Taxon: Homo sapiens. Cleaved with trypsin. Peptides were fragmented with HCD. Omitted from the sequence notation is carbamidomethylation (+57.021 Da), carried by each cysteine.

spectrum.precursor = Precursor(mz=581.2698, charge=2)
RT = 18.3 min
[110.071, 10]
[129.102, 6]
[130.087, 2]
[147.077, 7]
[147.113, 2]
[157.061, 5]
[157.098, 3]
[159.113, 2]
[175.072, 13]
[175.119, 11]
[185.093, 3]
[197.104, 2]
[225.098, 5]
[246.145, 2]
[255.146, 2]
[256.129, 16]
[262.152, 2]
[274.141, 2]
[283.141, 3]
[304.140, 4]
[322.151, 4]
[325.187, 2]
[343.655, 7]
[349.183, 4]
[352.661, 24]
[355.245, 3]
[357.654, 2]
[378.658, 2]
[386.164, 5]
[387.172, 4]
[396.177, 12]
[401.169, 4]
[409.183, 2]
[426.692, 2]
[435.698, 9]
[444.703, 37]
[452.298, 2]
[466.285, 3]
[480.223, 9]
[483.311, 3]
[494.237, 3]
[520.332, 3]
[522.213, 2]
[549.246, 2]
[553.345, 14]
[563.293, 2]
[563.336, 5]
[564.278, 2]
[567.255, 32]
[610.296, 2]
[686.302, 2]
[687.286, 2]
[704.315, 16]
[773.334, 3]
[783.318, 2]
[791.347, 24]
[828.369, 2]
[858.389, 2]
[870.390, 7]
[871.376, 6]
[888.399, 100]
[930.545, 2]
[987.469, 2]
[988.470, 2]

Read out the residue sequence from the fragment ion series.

Converting the precursor at m/z 581.2698 (2+) to neutral mass gives 1160.525 Da.

The y series goes from the C-terminus, and its starting value is water plus a proton (19.018):
y1 175.119: +156.101 = R
y2 262.152: +87.033 = S
y3 349.183: +87.031 = S
y4 480.223: +131.040 = M
y5 567.255: +87.032 = S
y6 704.315: +137.060 = H
y7 791.347: +87.032 = S
y8 888.399: +97.052 = P
y9 987.469: +99.070 = V
From the last y ion to the whole peptide (MH+): 174.06 = tentatively S + S

b series from the N-terminal end, starting value H+ (1.007):
b2 175.072: +174.065 = tentatively S + S
b3 274.141: +99.069 = V

Partial sequence: [gap 174.065]VPSHSMSSR.

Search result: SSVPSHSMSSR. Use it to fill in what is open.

174.065 Da is SS, whose residues add up to 174.064.
Total: 1160.524 Da calculated, 1160.525 Da from the precursor.

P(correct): 99%
Identified fragments: 110.07 (immonium H); 147.08 (a2); 157.06 (b2-H2O); 157.10 (internal PS-CO); 175.07 (b2); 175.12 (y1); 185.09 (internal PS); 197.10 (internal SH-CO); 225.10 (internal SH); 246.15 (a3); 256.13 (b3-H2O); 262.15 (y2); 274.14 (b3); 304.14 (internal PSH-H2O); 322.15 (internal PSH); 343.66 (y6-H2O(2+)); 349.18 (y3); 352.66 (y6(2+)); 387.17 (y7-H2O(2+)); 396.18 (y7(2+)); 409.18 (internal PSHS); 435.70 (y8-H2O(2+)); 444.70 (y8(2+)); 480.22 (y4); 494.24 (y9(2+)); 549.25 (y5-H2O); 567.26 (y5); 686.30 (y6-H2O); 687.29 (y6-NH3); 704.32 (y6); 773.33 (y7-H2O); 791.35 (y7); 870.39 (y8-H2O); 871.38 (y8-NH3); 888.40 (y8); 987.47 (y9)